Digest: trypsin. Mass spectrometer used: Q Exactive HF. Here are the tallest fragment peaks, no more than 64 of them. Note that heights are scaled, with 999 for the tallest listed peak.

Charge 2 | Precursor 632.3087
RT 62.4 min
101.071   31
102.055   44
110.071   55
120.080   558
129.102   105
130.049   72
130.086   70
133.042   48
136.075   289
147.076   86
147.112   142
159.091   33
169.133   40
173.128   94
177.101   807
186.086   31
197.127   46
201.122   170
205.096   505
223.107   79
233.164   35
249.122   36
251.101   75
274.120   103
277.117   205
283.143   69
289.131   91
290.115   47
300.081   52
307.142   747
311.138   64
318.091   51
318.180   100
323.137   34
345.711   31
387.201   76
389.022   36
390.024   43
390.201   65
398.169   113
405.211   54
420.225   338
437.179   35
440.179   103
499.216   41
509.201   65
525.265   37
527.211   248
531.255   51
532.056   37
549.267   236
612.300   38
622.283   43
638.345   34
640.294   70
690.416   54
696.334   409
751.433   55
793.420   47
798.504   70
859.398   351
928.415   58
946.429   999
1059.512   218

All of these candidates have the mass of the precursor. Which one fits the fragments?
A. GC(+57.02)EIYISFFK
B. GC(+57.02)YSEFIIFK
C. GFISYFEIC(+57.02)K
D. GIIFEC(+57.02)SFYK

The answer is C.

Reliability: 0.99
Interpreted peaks:
946.429: y7
177.101: a2
307.142: y2
120.080: imm. F
205.096: b2
696.334: y5
859.398: y6
420.225: y3
136.075: imm. Y
527.211: internal SYFE
549.267: y4
1059.512: y8
277.117: internal FE
201.122: internal IS
147.112: y1
398.169: internal SYF
129.102: y1-H2O
440.179: internal YFE
274.120: internal IC(+57.02)
318.180: b3
173.128: internal IS-CO
289.131: y2-H2O
223.107: internal SY-CO
387.201: b4-H2O
251.101: internal SY
130.086: y1-NH3
283.143: internal YF-CO
390.201: internal FEI
311.138: internal YF
928.415: y7-H2O
405.211: b4
531.255: y4-H2O
133.042: imm. C(cam)
290.115: y2-NH3
102.055: imm. E
249.122: internal FE-CO